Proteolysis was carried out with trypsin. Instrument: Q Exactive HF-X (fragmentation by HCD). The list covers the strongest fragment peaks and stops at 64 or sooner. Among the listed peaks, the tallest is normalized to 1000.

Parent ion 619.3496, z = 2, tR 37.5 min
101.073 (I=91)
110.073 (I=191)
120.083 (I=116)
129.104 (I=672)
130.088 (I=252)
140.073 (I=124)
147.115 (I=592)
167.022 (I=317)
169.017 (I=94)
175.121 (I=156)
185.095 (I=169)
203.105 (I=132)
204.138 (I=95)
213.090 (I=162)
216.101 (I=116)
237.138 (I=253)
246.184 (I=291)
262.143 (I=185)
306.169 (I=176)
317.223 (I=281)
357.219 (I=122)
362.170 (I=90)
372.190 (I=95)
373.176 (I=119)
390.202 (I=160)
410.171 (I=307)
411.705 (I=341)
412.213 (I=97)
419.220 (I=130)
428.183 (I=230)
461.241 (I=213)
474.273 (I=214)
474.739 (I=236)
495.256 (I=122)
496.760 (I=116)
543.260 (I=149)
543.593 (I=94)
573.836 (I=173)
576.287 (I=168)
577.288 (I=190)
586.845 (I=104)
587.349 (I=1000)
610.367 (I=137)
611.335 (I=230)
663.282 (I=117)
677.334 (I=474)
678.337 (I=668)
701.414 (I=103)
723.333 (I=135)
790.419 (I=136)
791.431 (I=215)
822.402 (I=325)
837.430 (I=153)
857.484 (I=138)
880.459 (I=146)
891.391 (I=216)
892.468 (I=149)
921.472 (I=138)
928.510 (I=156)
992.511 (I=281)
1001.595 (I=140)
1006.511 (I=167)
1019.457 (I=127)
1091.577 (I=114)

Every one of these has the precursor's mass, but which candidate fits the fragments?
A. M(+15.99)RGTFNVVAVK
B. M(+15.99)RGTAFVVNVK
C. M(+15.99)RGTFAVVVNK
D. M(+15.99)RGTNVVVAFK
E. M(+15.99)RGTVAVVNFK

A (M(+15.99)RGTFNVVAVK). Looking at matched b and y ions, we get 12 for A, 6 for B, 3 for C, 2 for D and 2 for E.

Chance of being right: 0.98
Annotated peaks: 147.115 is y1; 246.184 is y2; 317.223 is y3; 723.333 is b6; 362.170 is b6²⁺; 822.402 is b7; 411.705 is b7²⁺; 921.472 is b8; 461.241 is b8²⁺; 992.511 is b9; 496.760 is b9²⁺; 1091.577 is b10; 129.104 is y1-H2O; 130.088 is y1-NH3; 928.510 is b9-CH4SO; 587.349 is prec-CH4SO²⁺; 120.083 is imm(F)
Likely co-fragmented peptide: ETNTITWQDK (2+), giving 262.143 is y2; 390.202 is y3; 576.287 is y4; 677.334 is y5; 790.419 is y6